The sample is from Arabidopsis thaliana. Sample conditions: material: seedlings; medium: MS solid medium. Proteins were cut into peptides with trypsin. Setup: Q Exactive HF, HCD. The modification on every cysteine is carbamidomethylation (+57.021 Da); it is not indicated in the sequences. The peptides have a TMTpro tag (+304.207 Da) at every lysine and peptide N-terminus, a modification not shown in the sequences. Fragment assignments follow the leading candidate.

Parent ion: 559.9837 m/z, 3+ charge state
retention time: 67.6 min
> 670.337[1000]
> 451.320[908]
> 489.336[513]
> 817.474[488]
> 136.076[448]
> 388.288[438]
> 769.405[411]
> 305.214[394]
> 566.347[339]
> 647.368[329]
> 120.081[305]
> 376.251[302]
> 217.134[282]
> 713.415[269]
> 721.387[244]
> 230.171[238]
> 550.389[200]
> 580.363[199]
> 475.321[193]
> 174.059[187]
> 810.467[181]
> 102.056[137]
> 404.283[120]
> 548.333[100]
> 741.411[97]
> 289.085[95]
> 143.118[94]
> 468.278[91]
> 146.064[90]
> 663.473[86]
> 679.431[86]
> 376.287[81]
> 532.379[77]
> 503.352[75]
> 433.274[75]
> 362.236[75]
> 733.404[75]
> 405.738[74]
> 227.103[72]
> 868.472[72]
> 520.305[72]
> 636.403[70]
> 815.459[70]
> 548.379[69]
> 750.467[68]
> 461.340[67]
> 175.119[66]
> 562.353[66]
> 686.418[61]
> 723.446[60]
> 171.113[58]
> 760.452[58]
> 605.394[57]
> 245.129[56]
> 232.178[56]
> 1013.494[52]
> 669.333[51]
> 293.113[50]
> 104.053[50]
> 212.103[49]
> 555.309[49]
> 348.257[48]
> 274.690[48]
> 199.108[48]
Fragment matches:
451.32 y1
566.35 y2
713.42 y3
810.47 y4
405.74 y4^2+
468.28 b1
555.31 b2
670.34 b3
769.41 b4
868.47 b5
548.33 y2-H2O
741.41 a4
120.08 imm. F
136.08 imm. Y
305.21 tag ion
Interpretation: YSDVVPFDK [99%]
Mods: only the fixed ones
Calculated monoisotopic mass: 1676.9271 Da
Error: +1.3 ppm
Bonds covered: 8 of 8
Order not fixed by the main ion series: none
Looks chimeric with: GAVDLGIAVEK/3 at m/z 560.68, with b2 433.27, y2 580.36, b4 647.37, y3 679.43, y4 750.47, b5 760.45, b6 817.47